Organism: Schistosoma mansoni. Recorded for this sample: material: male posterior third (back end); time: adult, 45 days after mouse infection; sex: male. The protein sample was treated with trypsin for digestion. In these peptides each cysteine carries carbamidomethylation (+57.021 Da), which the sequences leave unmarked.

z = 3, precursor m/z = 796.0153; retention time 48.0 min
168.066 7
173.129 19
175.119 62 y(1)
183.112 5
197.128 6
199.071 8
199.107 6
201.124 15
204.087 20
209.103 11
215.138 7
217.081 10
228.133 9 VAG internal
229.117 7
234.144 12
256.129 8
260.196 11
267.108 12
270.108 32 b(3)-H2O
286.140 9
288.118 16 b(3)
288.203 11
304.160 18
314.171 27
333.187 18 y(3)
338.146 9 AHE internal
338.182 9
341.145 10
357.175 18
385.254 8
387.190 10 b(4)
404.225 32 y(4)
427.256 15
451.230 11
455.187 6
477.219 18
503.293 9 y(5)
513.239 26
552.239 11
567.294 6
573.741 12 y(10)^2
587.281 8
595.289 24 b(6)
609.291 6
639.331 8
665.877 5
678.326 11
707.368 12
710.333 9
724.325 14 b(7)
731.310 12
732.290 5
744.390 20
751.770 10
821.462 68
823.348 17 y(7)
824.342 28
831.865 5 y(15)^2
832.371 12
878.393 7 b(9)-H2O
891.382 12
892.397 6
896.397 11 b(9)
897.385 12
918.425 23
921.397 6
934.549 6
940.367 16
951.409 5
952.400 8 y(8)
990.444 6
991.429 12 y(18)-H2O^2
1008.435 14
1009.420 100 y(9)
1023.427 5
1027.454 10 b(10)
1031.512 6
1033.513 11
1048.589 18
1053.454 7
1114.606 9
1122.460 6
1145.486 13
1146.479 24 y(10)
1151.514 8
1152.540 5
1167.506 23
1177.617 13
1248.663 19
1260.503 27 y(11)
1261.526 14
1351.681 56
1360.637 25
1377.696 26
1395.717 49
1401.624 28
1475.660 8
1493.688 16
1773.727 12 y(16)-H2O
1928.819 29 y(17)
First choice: ASEVAHEATMVNHGQ[+0.9840]CCVAGTR (strong, 90%)
Modified residues: deamidation on Q15
Formula: C94H152N32O35S3
Precursor error: -0.8 ppm
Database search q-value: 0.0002
Protein: Aldehyde dehydrogenase,putative (G4LWI3)
Residues: 277-298
Observed mass: 2385.024 Da
Order not fixed by the main ion series: A1-E3, A8-T9, G20-T21